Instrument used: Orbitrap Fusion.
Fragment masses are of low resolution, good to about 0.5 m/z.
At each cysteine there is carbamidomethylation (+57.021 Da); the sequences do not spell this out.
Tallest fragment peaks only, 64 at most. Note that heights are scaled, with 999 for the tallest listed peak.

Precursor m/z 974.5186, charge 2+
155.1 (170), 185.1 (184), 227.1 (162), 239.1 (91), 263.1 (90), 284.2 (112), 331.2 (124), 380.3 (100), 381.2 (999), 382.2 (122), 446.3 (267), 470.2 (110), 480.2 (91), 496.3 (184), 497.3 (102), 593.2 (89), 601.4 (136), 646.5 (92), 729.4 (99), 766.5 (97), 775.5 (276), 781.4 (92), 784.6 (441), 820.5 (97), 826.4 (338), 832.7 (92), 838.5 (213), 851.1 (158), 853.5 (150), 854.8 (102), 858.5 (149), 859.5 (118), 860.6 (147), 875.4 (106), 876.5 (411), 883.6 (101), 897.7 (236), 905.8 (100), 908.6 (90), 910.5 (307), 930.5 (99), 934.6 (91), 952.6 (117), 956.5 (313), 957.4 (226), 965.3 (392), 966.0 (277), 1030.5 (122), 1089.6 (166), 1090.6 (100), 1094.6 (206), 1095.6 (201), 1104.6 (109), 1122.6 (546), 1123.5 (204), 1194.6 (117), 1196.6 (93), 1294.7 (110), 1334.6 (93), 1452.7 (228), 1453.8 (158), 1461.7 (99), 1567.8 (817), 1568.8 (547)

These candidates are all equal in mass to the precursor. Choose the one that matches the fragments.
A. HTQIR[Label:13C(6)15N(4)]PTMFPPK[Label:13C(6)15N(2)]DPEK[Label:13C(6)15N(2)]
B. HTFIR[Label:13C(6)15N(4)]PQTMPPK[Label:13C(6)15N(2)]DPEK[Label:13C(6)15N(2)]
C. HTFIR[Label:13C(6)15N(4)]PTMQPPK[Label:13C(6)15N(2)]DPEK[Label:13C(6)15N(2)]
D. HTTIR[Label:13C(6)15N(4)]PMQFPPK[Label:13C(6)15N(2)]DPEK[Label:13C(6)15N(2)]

The answer is A. The matched b and y ions number 17 for A, 15 for B, 14 for C and 14 for D.

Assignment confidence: confident, 99%
Annotated peaks: 155.1 y1 | 284.2 y2 | 381.2 y3 | 496.3 y4 | 729.4 y6 | 826.4 y7 | 1104.6 y9 | 239.1 b2 | 480.2 b4 | 646.5 b5 | 1122.6 b9 | 1452.7 b12 | 1567.8 b13 | 784.6 b13++ | 956.5 y8-NH3 | 965.3 prec-H2O++ | 382.2 y3 isotope | 1123.5 b9 isotope | 1453.8 b12 isotope | 1568.8 b13 isotope